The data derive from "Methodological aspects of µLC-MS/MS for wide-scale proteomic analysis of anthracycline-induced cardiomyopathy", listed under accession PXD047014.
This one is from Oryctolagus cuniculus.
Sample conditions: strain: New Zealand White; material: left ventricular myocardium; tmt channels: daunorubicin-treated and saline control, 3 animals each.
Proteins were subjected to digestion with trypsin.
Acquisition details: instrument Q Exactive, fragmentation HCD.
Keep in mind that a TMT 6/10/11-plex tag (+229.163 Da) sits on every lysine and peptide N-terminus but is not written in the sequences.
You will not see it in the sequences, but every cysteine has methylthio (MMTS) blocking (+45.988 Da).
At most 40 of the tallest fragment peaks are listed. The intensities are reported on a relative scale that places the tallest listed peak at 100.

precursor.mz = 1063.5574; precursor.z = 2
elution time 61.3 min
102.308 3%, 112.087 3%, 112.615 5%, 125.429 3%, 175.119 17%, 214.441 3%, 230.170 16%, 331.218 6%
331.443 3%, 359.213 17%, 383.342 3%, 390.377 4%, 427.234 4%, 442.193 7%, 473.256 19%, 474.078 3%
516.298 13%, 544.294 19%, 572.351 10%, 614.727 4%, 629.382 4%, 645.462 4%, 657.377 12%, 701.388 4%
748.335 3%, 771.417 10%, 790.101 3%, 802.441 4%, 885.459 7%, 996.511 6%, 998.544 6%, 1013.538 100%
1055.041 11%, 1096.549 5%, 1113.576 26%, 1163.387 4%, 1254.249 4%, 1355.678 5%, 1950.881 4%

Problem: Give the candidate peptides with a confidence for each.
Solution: ENALNNLDPNTELNVAR (99%)

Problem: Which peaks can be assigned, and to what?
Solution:
mz,ion
112.087,imm(R-NH3)
175.119,y(1)
230.170,intact tag
331.218,a(1)
359.213,b(1)
442.193,PNTE internal
473.256,b(2)
516.298,a(3)
544.294,b(3)
572.351,y(5)
629.382,a(4)
657.377,b(4)
701.388,y(6)
771.417,b(5)
802.441,y(7)
885.459,b(6)
996.511,y(9)-NH3
998.544,b(7)
1013.538,y(9)
1055.041,precursor-NH3^2
1096.549,b(8)-NH3
1113.576,b(8)
1355.678,y(12)

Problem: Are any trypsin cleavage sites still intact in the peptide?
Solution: The peptide contains none.

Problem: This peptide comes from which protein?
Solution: Dystrobrevin (DTNA, A0A5F9C316), residues 64 to 80.

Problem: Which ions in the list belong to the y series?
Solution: y1, y5, y6, y7, y9 and y12.

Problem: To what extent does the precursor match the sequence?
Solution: The error is +1.7 ppm, given a calculated m/z of 1063.5556.